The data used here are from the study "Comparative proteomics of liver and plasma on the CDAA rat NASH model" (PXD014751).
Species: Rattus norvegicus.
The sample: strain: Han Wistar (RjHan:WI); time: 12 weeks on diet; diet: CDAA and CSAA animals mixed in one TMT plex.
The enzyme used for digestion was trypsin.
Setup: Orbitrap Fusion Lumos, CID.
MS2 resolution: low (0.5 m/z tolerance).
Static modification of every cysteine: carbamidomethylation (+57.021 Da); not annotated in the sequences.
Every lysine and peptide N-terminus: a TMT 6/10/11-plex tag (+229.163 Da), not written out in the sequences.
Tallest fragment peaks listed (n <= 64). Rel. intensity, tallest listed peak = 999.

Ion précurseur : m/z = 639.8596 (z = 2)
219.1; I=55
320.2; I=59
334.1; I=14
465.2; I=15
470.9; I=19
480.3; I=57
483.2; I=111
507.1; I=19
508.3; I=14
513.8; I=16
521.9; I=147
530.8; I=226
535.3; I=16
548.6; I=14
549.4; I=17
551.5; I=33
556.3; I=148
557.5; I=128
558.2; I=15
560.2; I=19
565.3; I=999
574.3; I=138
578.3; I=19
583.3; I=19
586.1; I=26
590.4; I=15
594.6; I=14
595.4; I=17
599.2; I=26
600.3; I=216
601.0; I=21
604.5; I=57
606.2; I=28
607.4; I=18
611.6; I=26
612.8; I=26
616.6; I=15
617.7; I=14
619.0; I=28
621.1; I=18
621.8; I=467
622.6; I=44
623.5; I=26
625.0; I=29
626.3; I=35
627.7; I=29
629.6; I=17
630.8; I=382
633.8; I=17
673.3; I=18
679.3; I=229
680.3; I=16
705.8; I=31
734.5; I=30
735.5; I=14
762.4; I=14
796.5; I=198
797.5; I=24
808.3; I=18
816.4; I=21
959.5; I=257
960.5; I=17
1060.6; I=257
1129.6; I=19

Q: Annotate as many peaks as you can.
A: prec-H2O²⁺ 630.8, b7 1060.6, b6 959.5, y6 679.3, b3 600.3, b5 796.5, y4 483.2, y3 320.2, y2 219.1, b5 13C 797.5, b6 13C 960.5

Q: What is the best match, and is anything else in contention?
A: QLEPVYTSL (99%)

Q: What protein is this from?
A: Protein disulfide-isomerase A4 (Pdia4, P38659), residues 558 to 566.